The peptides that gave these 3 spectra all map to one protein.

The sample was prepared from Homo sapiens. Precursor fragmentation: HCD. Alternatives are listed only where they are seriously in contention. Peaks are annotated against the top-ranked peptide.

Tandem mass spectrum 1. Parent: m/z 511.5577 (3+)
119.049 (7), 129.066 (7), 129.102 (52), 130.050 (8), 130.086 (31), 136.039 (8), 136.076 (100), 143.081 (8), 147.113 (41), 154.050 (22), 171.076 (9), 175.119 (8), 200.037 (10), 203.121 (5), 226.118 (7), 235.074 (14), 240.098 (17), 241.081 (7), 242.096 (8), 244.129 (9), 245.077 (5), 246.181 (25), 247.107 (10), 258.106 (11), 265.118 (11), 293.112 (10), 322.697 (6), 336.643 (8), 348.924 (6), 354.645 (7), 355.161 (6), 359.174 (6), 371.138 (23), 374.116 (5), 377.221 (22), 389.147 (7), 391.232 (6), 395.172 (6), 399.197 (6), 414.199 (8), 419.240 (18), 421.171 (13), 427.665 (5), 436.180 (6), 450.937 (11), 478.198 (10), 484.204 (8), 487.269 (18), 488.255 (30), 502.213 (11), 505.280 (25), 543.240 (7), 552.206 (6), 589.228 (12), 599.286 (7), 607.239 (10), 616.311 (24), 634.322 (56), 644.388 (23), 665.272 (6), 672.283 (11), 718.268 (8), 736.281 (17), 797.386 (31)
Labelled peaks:
y1	147.113
y2	246.181
y3	377.221
y4	505.280
y5	634.322
y6	797.386
y6 2+	399.197
b2	235.074
b4	478.198
b5	607.239
b6	736.281
y1-H2O	129.102
y1-NH3	130.086
y4-H2O	487.269
y4-NH3	488.255
y5-H2O	616.311
b2-CH4SO	171.076
b4-CH4SO	414.199
b5-CH4SO	543.240
b5-H2O	589.228
b6-CH4SO	672.283
b6-H2O	718.268
EQ-H2O internal	240.098
KD internal	244.129
DE internal	245.077
EQ internal	258.106
EY-CO internal	265.118
EY internal	293.112
QMV internal	359.174
EQM-H2O internal	371.138
DEE internal	374.116
EQM internal	389.147
YEQ internal	421.171
KDEE internal	502.213
imm. Y	136.076
Proposed peptides:
1. SM(ox)KDEEYEQMVK - 99%

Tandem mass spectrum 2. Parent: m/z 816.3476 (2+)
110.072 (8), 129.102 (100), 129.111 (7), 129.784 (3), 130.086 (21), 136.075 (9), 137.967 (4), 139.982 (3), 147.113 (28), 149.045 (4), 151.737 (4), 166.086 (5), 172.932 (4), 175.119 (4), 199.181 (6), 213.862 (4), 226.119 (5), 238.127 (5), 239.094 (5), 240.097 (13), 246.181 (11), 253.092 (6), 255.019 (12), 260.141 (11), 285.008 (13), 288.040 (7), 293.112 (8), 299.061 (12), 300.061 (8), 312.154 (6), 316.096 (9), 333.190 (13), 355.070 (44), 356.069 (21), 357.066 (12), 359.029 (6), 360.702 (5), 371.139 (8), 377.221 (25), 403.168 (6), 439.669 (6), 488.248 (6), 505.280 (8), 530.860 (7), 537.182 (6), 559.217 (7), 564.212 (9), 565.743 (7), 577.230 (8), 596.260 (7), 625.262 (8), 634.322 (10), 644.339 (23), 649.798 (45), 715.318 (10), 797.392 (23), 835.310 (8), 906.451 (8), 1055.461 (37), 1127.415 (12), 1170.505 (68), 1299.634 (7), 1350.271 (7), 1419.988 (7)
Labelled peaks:
y1	147.113
y2	246.181
y3	377.221
y4	505.280
y5	634.322
y6	797.392
y8	1055.461
y9	1170.505
y10 2+	649.798
y11 2+	715.318
b5	577.230
b7	835.310
b9	1127.415
b9 2+	564.212
y1-H2O	129.102
y1-NH3	130.086
y4-NH3	488.248
b3-H2O	316.096
b5-H2O	559.217
MK internal	260.141
EY internal	293.112
DEEY internal	537.182
imm. Y	136.075
Proposed peptides:
1. DSMKDEEYEQMVK - 99%

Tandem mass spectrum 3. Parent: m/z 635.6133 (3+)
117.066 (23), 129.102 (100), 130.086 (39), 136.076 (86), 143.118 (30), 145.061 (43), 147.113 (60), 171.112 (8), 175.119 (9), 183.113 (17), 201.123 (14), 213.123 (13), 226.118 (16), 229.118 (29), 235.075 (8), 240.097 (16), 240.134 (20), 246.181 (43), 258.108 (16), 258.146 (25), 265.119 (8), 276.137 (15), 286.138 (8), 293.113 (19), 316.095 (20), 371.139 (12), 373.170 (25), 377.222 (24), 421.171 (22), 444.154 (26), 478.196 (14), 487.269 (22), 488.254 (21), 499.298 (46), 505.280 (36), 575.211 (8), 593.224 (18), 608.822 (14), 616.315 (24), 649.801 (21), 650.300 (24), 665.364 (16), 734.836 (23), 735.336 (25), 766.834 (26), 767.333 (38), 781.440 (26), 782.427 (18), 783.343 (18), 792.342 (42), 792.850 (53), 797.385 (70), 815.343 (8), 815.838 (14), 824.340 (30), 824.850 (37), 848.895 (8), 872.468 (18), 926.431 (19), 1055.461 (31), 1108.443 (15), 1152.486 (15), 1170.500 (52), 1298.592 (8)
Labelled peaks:
y1	147.113
y2	246.181
y3	377.222
y4	505.280
y6	797.385
y7	926.431
y8	1055.461
y9	1170.500
y10	1298.592
y10 2+	649.801
y12 2+	766.834
y13 2+	824.340
b2	145.061
b3	258.146
b4	373.170
b7	735.336
b10	1108.443
y1-H2O	129.102
y1-NH3	130.086
y4-H2O	487.269
y4-NH3	488.254
y5-H2O	616.315
y9-H2O	1152.486
y12-CH4SO 2+	734.836
y13-CH4SO 2+	792.342
y13-H2O 2+	815.343
y13-NH3 2+	815.838
b3-H2O	240.134
a2	117.066
GL-CO internal	143.118
GL internal	171.112
LD-CO internal	201.123
LD internal	229.118
SM(ox) internal	235.075
EQ-H2O internal	240.097
EQ internal	258.108
EY-CO internal	265.119
M(ox)K internal	276.137
GLD internal	286.138
EY internal	293.113
YEQ internal	421.171
DSM(ox)K internal	478.196
imm. Y	136.076
y10 2+ M+1	650.300
y12 2+ M+1	767.333
y13-CH4SO 2+ M+1	792.850
Proposed peptides:
1. SGLDSM(ox)KDEEYEQMVK - 99%

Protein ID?
NF-kappa-B inhibitor alpha (NFKBIA, P25963).

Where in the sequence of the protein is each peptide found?
SGLDSMKDEEYEQMVK (32-47), DSMKDEEYEQMVK (35-47), SMKDEEYEQMVK (36-47).

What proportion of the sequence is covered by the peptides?
They cover 16 of 317 residues (5%).